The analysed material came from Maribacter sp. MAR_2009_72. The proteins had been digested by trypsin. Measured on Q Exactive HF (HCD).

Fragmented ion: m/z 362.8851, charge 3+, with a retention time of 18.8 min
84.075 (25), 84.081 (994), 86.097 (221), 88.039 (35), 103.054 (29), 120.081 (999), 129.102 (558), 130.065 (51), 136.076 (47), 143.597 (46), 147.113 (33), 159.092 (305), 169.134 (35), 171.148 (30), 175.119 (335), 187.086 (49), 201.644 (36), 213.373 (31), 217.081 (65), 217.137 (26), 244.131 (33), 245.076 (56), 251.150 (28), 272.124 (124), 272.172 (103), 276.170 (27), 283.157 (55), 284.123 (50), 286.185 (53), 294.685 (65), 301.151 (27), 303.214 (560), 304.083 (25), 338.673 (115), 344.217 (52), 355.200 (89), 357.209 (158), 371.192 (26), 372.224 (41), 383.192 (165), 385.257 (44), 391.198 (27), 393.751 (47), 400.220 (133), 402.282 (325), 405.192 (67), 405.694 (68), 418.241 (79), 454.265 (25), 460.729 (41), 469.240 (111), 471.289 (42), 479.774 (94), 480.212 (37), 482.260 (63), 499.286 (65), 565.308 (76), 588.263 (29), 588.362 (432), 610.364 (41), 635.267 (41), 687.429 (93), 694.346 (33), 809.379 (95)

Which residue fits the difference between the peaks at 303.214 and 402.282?
They sit 99.068 apart, and that matches valine (V) (residue mass 99.068).

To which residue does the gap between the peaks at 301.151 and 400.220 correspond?
The residue matching the gap of 99.069 is valine (V), residue mass 99.068.

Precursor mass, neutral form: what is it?
1085.633 Da, obtained as 3 × (m/z − 1.00728).

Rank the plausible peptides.
KGDVVWVKR
How sure: firm

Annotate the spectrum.
K-NH3 immonium (84.081), D immonium (88.039), y2-NH3²⁺ (143.597), W immonium (159.092), y1 (175.119), y3²⁺ (201.644), int GDV (272.124), b3-NH3 (284.123), y2-NH3 (286.185), y4²⁺ (294.685), b3 (301.151), y2 (303.214), y5²⁺ (344.217), prec-NH3³⁺ (357.209), int GDVV (371.192), a4 (372.224), b4-NH3 (383.192), y3-NH3 (385.257), y6²⁺ (393.751), b4 (400.220), y3 (402.282), a5 (471.289), y8²⁺ (479.774), b5-NH3 (482.260), b5 (499.286), y4 (588.362), y5 (687.429)
Likely interfering peptide: FKDEFDKR/3 at m/z 362.19, with b2 (276.170), b3 (391.198), y3 (418.241), y4 (565.308), y5 (694.346), y6 (809.379)